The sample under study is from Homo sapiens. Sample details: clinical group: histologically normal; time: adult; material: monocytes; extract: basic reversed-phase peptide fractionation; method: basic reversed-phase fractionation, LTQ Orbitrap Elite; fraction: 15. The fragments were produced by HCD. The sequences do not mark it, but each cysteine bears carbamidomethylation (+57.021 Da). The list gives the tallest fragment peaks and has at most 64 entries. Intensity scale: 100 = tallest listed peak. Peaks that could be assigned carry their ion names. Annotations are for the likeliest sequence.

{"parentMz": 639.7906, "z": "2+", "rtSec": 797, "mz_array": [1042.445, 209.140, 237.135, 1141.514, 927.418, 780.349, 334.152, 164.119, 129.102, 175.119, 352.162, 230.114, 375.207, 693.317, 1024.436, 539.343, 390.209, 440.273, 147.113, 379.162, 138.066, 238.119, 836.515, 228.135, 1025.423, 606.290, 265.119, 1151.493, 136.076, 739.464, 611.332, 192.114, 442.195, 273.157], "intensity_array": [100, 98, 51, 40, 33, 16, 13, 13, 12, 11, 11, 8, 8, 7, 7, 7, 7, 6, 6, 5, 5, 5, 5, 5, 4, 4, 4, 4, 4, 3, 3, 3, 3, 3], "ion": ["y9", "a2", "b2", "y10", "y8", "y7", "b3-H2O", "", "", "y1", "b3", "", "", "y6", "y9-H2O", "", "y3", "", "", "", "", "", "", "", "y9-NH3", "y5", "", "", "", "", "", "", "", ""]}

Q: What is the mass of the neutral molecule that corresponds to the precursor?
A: M = (m/z − 1.00728) × 2 = 1277.567 Da.

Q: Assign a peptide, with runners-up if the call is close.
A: HVDFSSSESQR - 99%

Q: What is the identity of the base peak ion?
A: Ion: y9. m/z: 1042.445. Corresponds to the last 9 residues (DFSSSESQR), charge 1+.

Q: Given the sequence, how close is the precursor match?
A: The calculated value is m/z 639.7891, and the resulting error is +2.3 ppm.

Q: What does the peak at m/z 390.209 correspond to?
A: m/z 390.209 is assigned as y3, that is, the last 3 residues (SQR), charge 1+.

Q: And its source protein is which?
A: CX3C chemokine receptor 1 (CX3CR1, P49238), residues 321 to 331.